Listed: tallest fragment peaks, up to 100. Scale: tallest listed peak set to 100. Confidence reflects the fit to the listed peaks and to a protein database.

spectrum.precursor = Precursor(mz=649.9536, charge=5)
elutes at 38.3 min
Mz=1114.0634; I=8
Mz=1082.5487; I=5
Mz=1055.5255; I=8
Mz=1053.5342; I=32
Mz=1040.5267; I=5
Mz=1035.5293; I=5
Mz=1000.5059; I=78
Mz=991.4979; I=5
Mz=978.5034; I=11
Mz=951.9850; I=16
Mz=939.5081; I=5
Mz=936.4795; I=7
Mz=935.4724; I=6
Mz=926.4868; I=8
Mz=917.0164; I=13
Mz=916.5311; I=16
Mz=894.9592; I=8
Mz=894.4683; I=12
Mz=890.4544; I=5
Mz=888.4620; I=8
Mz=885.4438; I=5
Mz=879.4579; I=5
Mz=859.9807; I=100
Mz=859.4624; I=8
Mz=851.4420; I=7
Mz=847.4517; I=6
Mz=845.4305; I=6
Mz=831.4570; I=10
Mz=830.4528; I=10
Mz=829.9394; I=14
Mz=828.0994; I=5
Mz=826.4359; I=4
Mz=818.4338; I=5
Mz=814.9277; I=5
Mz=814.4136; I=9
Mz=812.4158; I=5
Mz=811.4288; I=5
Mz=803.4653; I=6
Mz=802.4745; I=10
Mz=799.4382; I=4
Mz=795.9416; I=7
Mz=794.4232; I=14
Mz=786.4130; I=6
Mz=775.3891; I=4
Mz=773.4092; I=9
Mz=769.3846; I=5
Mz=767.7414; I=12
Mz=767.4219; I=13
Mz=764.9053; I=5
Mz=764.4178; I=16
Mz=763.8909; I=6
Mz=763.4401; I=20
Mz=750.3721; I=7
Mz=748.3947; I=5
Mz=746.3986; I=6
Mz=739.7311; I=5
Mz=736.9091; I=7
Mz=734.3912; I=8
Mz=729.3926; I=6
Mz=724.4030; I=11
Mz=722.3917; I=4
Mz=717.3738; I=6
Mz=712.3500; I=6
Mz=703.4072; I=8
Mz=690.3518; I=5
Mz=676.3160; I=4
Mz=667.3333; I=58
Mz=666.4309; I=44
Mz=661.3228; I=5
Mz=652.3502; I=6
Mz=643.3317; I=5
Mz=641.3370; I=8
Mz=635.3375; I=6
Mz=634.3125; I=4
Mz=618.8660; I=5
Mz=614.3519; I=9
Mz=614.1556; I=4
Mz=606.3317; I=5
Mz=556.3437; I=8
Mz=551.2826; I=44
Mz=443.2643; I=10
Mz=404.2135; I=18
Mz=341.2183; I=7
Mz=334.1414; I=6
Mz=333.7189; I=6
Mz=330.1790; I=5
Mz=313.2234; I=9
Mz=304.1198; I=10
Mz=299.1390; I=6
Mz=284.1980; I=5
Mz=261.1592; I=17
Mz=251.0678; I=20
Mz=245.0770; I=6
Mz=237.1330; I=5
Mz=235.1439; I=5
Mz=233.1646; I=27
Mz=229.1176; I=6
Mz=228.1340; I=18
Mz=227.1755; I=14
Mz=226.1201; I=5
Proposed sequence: SKNILFVINKPDVYKSPASDTYIVFGEAK picked at isotope +2 (fair)
Precursor neutral mass: 3244.732 Da (M+2 peak)
Identified fragments: b(3) at 330.18, y(4) at 404.21, b(4) at 443.26, y(5) at 551.28, b(5) at 556.34, b(11)-18^2 at 618.87, y(13)-18^2 at 690.35, b(6) at 703.41, b(20)^3 at 739.73, y(7)-17 at 746.40, y(7) at 763.44, b(21)^3 at 773.41, b(7) at 802.47, y(16)-18^2 at 879.46, y(16)^2 at 888.46, y(8) at 926.49

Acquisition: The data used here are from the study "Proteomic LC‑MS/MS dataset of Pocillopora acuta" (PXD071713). Derived from Pocillopora acuta. Conditions of this sample: material: whole larvae (pool of 10); time: planula larva. The digest was prepared with trypsin. The mass spectrometer used was Q Exactive HF, with HCD as the fragmentation method.